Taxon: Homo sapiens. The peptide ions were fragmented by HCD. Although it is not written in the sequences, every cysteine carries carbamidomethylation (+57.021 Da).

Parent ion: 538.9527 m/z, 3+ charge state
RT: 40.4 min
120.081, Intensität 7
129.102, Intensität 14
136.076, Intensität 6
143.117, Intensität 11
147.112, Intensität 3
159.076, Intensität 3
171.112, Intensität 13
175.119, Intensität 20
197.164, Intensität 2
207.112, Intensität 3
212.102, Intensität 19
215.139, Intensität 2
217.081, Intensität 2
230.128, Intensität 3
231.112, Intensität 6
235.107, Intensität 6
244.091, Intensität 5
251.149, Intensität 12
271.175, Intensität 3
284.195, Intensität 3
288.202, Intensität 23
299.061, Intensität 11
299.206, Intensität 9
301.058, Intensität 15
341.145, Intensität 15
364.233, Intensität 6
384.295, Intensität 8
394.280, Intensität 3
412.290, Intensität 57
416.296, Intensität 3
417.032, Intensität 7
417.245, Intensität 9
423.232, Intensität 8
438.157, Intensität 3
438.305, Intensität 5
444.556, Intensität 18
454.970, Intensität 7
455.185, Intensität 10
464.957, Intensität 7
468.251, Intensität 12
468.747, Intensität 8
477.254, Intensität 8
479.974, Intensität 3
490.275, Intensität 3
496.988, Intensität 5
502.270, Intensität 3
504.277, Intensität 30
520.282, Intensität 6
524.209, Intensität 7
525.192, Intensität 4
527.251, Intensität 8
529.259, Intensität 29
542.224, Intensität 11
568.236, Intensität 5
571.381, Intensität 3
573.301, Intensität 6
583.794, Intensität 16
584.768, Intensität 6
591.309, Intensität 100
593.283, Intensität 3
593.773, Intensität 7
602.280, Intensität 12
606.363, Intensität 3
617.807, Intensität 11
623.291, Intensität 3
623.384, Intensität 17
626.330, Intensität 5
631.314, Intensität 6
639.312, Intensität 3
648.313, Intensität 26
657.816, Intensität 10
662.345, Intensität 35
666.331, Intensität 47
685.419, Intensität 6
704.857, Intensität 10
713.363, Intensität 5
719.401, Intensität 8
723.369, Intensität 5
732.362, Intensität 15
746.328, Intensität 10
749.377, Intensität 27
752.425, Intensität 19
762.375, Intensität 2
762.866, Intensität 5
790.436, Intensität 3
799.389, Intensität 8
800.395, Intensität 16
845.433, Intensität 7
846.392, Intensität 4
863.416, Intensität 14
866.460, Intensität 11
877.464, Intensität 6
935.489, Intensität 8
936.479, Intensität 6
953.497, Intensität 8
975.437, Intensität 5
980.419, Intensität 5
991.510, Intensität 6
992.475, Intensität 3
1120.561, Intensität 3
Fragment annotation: 591.309 y5, 412.290 b4, 662.345 y6, 504.277 y4, 749.377 y7, 288.202 y2, 175.119 y1, 212.102 internal-PN, 752.425 b7, 623.384 b6, 341.145 internal-PNE, 863.416 y8, 171.112 internal-GL, 468.251 b9-H2O^2+, 602.280 y11^2+, 143.117 internal-GL-CO, 866.460 b8, 455.185 internal-PNEN, 417.245 y3, 299.206 b3, 384.295 a4, 468.747 b9-NH3^2+, 477.254 b9^2+, 953.497 b9, 935.489 b9-H2O, 593.773 y11-NH3^2+, 573.301 y5-H2O, 936.479 b9-NH3, 975.437 y9-NH3, 244.091 internal-NE, 846.392 y8-NH3, 284.195 internal-GLL, 606.363 b6-NH3, 593.283 y11-H2O^2+, 159.076 internal-SA, 394.280 b4-H2O, 271.175 y2-NH3, 217.081 internal-SE
Rank 1: KGLLPNENSASSELR
Estimated probability: 99%
PTMs: none
Formula: C67H115N21O25
Error: -0.6 ppm
Matched intensity: 53%
Protein's organism: Homo sapiens
Neutral mass: 1613.836 Da